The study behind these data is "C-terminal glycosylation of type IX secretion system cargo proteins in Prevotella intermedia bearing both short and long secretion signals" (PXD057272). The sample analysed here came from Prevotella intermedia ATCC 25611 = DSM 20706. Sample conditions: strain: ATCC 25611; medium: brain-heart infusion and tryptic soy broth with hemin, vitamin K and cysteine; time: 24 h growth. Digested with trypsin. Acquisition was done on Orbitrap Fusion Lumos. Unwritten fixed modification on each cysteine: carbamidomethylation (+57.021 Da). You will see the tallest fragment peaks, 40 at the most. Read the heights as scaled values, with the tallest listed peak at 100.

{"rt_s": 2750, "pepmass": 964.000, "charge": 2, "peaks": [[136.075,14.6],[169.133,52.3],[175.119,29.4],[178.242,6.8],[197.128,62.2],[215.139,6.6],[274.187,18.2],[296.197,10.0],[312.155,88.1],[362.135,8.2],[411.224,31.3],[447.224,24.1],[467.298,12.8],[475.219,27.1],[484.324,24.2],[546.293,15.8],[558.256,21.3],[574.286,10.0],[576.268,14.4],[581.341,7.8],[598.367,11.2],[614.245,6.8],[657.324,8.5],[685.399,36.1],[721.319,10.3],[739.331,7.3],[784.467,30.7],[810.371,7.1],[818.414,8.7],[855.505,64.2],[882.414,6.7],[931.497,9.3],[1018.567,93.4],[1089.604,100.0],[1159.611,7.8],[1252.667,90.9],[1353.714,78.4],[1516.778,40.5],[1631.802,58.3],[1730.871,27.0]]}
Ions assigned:
imm(Y): 136.08
a2: 169.13
y1: 175.12
b2: 197.13
y2: 274.19
b3: 296.20
int(PVD): 312.16
b4: 411.22
y4-NH3: 467.30
int(PVDY): 475.22
y4: 484.32
a5: 546.29
b5: 574.29
int(PVDYT): 576.27
y5-NH3: 581.34
y5: 598.37
b6-H2O: 657.32
y6: 685.40
int(PVDYTY): 739.33
y8: 855.51
y9: 1018.57
y10: 1089.60
y11: 1252.67
y12: 1353.71
y13: 1516.78
y14: 1631.80
y15: 1730.87
Ranking:
1) VPVDYTYAYVASNPIVR	high, 95%
2) VPVDYTYAYAVSNPIVR	very low, 5%
Elemental formula: C90H135N21O26
Intensity explained: 87%
Cleavages seen: 13 of 16
Source protein: Leucine-rich repeat domain-containing protein (CUB97_02245, A0A2M8M7L1)
Species: Prevotella intermedia
Precursor neutral mass: 1925.985 Da